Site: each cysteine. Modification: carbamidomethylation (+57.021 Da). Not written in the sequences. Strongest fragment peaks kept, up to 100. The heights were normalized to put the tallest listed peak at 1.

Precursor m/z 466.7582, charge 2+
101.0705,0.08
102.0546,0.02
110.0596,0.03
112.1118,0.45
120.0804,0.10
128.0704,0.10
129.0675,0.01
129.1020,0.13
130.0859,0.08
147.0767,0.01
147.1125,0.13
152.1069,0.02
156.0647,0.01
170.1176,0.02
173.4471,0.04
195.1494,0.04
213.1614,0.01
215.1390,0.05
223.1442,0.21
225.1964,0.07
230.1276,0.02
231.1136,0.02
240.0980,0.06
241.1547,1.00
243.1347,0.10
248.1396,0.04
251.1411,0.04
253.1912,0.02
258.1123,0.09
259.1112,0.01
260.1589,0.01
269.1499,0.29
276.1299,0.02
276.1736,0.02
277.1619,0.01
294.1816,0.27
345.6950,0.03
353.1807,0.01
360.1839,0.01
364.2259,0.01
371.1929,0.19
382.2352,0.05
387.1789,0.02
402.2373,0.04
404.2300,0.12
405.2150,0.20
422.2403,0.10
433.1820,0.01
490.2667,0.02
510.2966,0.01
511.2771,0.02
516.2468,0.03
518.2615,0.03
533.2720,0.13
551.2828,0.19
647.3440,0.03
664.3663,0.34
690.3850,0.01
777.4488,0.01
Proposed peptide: (+26.02)-ELLEQFK - highly likely
Modifications: an acetaldehyde adduct on the N-terminus; Calculated monoisotopic mass: 931.5015 Da; Explained intensity: 73%; Bond coverage: 6 of 6; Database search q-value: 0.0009; Source protein: 2-hydroxyglutaryl-CoA dehydratase D-component (hgdB, D5RC19); Taxon: Fusobacterium nucleatum
Peak annotations: 241.1547 (a2) | 664.3663 (y5) | 269.1499 (b2) | 294.1816 (y2) | 405.2150 (y3-17) | 371.1929 (int(LEQ)) | 551.2828 (y4) | 129.1020 (y1-18) | 533.2720 (y4-18) | 147.1125 (y1) | 404.2300 (y3-18) | 128.0704 (a1) | 422.2403 (y3) | 120.0804 (F immonium) | 243.1347 (int(LE)) | 101.0705 (Q immonium) | 130.0859 (y1-17) | 382.2352 (b3) | 215.1390 (int(LE-28)) | 251.1411 (b2-18) | 518.2615 (int(LEQF)) | 647.3440 (y5-17) | 102.0546 (E immonium) | 511.2771 (b4) | 364.2259 (b3-18) | 156.0647 (b1) | 777.4488 (y6) | 353.1807 (int(LEQ-18))

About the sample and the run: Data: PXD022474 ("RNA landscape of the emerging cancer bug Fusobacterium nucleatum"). The sample was taken from Fusobacterium nucleatum subsp. nucleatum ATCC 23726. Sample details: strain: ATCC 23726. Proteolytic enzyme: trypsin. Recorded with HCD fragmentation (instrument: Orbitrap Fusion).